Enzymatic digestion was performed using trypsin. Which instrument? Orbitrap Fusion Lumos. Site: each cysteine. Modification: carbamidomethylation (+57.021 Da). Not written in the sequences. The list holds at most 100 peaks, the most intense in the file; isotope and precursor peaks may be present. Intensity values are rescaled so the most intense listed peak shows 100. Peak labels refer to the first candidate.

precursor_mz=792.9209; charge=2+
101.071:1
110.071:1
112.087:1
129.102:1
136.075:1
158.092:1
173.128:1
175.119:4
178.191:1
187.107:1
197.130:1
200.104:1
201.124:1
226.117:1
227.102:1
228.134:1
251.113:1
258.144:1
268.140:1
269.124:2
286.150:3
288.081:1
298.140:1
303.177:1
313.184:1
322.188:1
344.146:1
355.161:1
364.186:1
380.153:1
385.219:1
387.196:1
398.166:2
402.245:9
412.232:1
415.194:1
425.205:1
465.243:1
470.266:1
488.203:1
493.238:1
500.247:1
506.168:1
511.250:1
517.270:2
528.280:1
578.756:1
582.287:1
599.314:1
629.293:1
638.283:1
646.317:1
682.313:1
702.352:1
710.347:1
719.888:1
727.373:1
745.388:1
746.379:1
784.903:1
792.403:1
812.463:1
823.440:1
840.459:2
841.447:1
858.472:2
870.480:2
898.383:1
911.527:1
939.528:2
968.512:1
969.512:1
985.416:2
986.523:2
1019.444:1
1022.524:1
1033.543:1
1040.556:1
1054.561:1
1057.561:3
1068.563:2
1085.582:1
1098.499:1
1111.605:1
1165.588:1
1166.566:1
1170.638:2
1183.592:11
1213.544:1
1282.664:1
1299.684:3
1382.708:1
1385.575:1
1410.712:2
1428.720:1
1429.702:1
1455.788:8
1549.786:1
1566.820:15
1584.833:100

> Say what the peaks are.
101.07 imm Q, 112.09 imm R-NH3, 158.09 y1-NH3, 175.12 y1, 268.14 b2-H2O, 269.12 b2-NH3, 286.15 b2, 303.18 y2, 313.18 internal-IAQ, 344.15 internal-VED, 364.19 b6²⁺, 385.22 y3-NH3, 387.20 a3, 398.17 b3-NH3, 402.25 y3, 415.19 b3, 470.27 b8²⁺, 500.25 y4-NH3, 511.25 b4-NH3, 517.27 y4, 528.28 b4, 582.29 b5-NH3, 599.31 b5, 629.29 y5-NH3, 646.32 y5, 710.35 b6-NH3, 719.89 y12-NH3²⁺, 727.37 b6, 745.39 y6, 812.46 a7, 823.44 b7-NH3, 840.46 b7, 841.45 y7-NH3, 858.47 y7, 911.53 a8, 939.53 b8, 968.51 y8-H2O, 969.51 y8-NH3, 986.52 y8, 1057.56 y9, 1068.56 b9, 1165.59 b10-H2O, 1166.57 b10-NH3, 1170.64 y10, 1183.59 b10, 1282.66 b11, 1299.68 y11, 1410.71 b12, 1455.79 y12, 1584.83 precursor

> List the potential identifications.
#1 EREIAQLVEDVQR [almost certain, 99%]